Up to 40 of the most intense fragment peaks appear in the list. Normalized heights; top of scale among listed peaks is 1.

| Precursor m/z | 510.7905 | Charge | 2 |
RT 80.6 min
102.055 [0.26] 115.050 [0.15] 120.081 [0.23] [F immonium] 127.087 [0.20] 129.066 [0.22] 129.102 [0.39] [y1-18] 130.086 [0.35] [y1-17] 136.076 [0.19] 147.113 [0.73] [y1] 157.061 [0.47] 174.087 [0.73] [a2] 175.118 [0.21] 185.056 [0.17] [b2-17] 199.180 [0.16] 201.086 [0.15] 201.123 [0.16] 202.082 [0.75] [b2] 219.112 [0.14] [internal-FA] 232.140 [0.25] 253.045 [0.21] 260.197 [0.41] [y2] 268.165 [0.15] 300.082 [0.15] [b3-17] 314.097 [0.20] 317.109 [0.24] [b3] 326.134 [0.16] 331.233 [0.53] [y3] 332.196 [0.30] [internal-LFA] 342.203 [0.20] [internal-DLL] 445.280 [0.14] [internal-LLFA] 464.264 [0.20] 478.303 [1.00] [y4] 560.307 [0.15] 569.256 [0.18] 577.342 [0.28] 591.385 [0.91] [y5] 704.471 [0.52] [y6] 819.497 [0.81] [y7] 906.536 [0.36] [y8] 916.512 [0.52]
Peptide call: NSDLLFALK - confident, 99%
Mods: none
Formula: C47H77N11O14
Precursor mass error: +1.3 ppm
Explained intensity: 67%
Order not fixed by the main ion series: none

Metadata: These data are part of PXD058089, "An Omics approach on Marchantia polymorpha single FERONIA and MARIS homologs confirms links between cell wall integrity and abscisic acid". The sample analysed here came from Marchantia polymorpha. Experimental condition: run type: fraction series; material: thallus with rhizoids; pooled conditions: Tak-1, Tak-2, Mpfer-1, Mpmri-1; extract: strong cation exchange fractionation; fraction: SCX fraction 5. Proteolysis: trypsin. MS2 spectra: HCD, acquired on Q Exactive Plus.